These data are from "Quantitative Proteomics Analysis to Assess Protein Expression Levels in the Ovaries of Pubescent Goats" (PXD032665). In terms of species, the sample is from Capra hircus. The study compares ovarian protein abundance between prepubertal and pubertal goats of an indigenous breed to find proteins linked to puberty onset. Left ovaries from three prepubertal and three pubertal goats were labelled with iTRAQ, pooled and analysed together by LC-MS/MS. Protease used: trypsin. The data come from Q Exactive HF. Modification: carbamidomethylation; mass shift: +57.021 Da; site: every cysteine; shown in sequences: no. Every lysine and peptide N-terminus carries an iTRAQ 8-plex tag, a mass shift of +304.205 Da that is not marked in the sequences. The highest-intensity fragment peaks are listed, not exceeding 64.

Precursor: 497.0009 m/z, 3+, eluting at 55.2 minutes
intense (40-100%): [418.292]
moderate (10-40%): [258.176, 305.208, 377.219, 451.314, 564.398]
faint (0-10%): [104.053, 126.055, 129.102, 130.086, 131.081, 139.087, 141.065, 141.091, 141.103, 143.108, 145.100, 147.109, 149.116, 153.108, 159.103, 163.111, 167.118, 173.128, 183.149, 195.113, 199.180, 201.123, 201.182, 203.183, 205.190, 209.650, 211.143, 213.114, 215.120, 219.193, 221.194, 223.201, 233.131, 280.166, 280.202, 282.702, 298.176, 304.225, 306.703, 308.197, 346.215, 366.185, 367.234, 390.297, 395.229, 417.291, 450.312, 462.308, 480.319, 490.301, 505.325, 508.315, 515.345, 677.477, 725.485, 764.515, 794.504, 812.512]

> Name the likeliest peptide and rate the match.
LPPLSLLK
Reliability: secure, 99%
Close rivals: none

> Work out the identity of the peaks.
y1 at 451.31, y2 at 564.40, y2²⁺ at 282.70, y3 at 677.48, y4 at 764.52, b1 at 418.29, b2 at 515.35, b4 at 725.49, b5 at 812.51, b5-H2O at 794.50, a1 at 390.30, PP-CO internal at 167.12, LS-CO internal at 173.13, PL-CO internal at 183.15, PP internal at 195.11, LS internal at 201.12, PL internal at 211.14, PLS-H2O internal at 280.17, PLS internal at 298.18, cleaved tag at 305.21